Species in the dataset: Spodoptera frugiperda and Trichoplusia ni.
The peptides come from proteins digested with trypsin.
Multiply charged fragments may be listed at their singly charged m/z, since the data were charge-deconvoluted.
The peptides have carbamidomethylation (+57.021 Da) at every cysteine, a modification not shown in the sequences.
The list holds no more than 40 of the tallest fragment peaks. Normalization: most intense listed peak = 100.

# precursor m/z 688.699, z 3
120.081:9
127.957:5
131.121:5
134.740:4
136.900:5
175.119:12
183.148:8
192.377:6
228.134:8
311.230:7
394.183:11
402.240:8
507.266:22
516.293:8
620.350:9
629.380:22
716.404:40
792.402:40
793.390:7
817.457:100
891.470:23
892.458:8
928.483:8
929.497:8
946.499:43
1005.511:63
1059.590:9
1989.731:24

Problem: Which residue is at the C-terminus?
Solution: Arginine, symbol R.

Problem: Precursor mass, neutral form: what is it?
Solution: Subtract 1.00728 from the m/z and multiply the result by 3: 2063.075 Da.

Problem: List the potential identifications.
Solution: HQQILN[+0.9840]GVNLETSLNNIR
Estimated confidence: 95%

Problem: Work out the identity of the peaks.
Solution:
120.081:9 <?>
127.957:5 <?>
131.121:5 <?>
134.740:4 <?>
136.900:5 <?>
175.119:12 <y1>
183.148:8 <?>
192.377:6 <?>
228.134:8 <int NL>
311.230:7 <?>
394.183:11 <b3>
402.240:8 <y3>
507.266:22 <b4>
516.293:8 <y4>
620.350:9 <b5>
629.380:22 <y5>
716.404:40 <y6>
792.402:40 <b7>
793.390:7 <?>
817.457:100 <y7>
891.470:23 <b8>
892.458:8 <?>
928.483:8 <y8-H2O>
929.497:8 <?>
946.499:43 <y8>
1005.511:63 <b9>
1059.590:9 <y9>
1989.731:24 <?>

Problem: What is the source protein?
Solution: Uncharacterized protein LOC113497022 (LOC113497022, A0A7E5VV90, Trichoplusia ni), residues 529 to 546.

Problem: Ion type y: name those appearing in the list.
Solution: y1, y3, y4, y5, y6, y7, y8 and y9.

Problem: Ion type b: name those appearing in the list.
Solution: b3, b4, b5, b7, b8 and b9.

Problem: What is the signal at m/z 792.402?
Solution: It is b7 at m/z 792.402: the first 7 residues (HQQILNG), charge 1+.